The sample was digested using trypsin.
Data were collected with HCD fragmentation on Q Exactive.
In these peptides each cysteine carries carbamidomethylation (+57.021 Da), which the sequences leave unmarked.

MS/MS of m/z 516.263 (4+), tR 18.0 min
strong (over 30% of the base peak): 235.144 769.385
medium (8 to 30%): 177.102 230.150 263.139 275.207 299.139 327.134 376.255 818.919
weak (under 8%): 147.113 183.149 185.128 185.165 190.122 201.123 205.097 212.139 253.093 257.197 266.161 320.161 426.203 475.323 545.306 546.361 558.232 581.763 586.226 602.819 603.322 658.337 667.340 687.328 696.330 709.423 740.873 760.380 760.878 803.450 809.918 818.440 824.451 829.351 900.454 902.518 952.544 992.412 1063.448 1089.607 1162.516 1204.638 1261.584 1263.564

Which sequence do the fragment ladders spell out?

Precursor: m/z 516.263; charge: 4+; neutral mass: 2061.023 Da.

Here is the y series, read from the C-terminus and starting from water plus a proton (19.018):
y1 147.113: +128.095 = K
y2 275.207: +128.094 = K
y3 376.255: +101.048 = T
y4 475.323: +99.068 = V
y5 546.361: +71.038 = A
y6 709.423: +163.062 = Y
y7 824.451: +115.028 = D
y8 952.544: +128.093 = K
y9 1089.607: +137.063 = H
y10 1204.638: +115.031 = D
Spacing between the final y ion and MH+: 857.39 = a gap (residues unknown)

From a start of one proton (1.007), the b ions read from the N-terminal end:
b2 263.139: +262.132 = a mass that would fit V + Y
b3 426.203: +163.064 = Y

Given the precursor mass, the b ion at 426.203 and the y ion at 1204.638 break bonds that are 432.20 apart: a gap (residues unknown)

From these steps alone: (262.132 Da)Y(432.20 Da)DHKDYAVTKK.

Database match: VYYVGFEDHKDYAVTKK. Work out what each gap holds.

262.132: VY, 262.132 by calculation
432.20: VGFE, 432.201 by calculation
The whole peptide comes to 2061.021 Da, against 2061.023 measured.

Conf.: 0.99
Labelled peaks:
- 147.11: y_1
- 275.21: y_2
- 376.26: y_3
- 475.32: y_4
- 546.36: y_5
- 709.42: y_6
- 824.45: y_7
- 952.54: y_8
- 1089.61: y_9
- 545.31: y_9^2+
- 1204.64: y_10
- 602.82: y_10^2+
- 667.34: y_11^2+
- 740.87: y_12^2+
- 769.39: y_13^2+
- 818.92: y_14^2+
- 900.45: y_15^2+
- 263.14: b_2
- 426.20: b_3
- 257.20: y_2-H2O
- 658.34: y_11-H2O^2+
- 760.38: y_13-H2O^2+
- 760.88: y_13-NH3^2+
- 809.92: y_14-H2O^2+
- 235.14: a_2
- 177.10: internal GF-CO
- 201.12: internal VT
- 205.10: internal GF
- 212.14: internal TK-H2O
- 230.15: internal TK
- 253.09: internal DH
- 266.16: internal HK
- 299.14: internal YY-CO
- 320.16: internal YVG
- 327.13: internal YY
- 603.32: y_10^2+ iso1